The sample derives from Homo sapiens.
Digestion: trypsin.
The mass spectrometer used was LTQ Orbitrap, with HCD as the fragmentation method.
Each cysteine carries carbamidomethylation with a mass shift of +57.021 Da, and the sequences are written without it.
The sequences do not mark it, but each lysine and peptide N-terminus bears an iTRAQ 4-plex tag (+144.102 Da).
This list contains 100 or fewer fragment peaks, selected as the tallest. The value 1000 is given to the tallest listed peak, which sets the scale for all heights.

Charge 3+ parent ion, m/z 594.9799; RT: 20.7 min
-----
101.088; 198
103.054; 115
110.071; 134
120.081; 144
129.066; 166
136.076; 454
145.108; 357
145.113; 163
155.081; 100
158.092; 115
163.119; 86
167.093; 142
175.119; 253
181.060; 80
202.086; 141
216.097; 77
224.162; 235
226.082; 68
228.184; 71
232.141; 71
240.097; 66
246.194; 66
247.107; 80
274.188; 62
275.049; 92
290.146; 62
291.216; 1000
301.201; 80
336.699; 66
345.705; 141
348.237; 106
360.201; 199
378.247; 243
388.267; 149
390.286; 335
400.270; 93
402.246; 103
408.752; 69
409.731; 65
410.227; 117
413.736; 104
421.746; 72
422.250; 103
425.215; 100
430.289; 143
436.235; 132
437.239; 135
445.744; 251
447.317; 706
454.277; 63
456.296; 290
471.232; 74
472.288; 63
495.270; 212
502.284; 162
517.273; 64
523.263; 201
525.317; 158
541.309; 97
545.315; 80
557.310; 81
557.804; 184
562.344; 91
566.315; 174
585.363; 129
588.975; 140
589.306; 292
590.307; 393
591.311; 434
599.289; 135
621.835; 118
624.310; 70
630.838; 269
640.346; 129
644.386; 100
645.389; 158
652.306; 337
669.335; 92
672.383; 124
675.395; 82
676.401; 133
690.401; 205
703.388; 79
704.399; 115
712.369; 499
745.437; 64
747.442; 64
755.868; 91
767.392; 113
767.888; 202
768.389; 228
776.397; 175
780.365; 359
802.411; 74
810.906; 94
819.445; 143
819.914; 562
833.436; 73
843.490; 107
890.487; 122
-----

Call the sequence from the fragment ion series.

Since the precursor at m/z 594.9799 has charge 3+, its neutral mass is 1781.918 Da.

y ladder from the C-terminus, baseline water + proton = 19.018:
y1 291.216: +272.198 = K(+144.10)
y2 447.317: +156.101 = R
y3 562.344: +115.027 = tentatively D
y4 690.401: +128.057 = Q
y5 819.445: +129.044 = E
y6 890.487: +71.042 = A
What remains between the final y ion and the whole peptide (MH+)? 892.44 = a gap of unknown composition

b series, reading in from the N-terminus, initial value a proton (1.007):
b1 232.141: +231.134 = S with the terminal +144.10
b2 360.201: +128.060 = Q
b3 523.263: +163.062 = Y
b4 652.306: +129.043 = E
b5 780.365: +128.059 = Q

Joining the ladders at b 780.365 and y 890.487: 113.08 = L/I

Sequence with mass gaps: SQYEQLAEQ[115.027]RK. L stands for leucine or isoleucine, which have the same mass.

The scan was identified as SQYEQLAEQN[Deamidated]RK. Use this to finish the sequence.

Gap 115.027 -> N[Deamidated] (115.027)
Peptide mass: 1781.915 Da (calculated).

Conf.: 99%
Identified fragments: imm Y (136.076); tag ion (145.108); y2^2+ (224.162); b1 (232.141); y1-17 (274.188); y1 (291.216); y4^2+ (345.705); b2 (360.201); y5^2+ (410.227); y2-17 (430.289); y6^2+ (445.744); y2 (447.317); a3 (495.270); y7^2+ (502.284); b3 (523.263); y3-17 (545.315); y8-18^2+ (557.310); y8-17^2+ (557.804); y3 (562.344); y8^2+ (566.315); parent-18^3+ (588.975); parent-17^3+ (589.306); y9-18^2+ (621.835); a4 (624.310); y9^2+ (630.838); b4 (652.306); y4 (690.401); y10^2+ (712.369); y11-18^2+ (767.392); y11-17^2+ (767.888); y11-17^2+ iso1 (768.389); y11^2+ (776.397); b5 (780.365); y5-17 (802.411); y5 (819.445); y6 (890.487)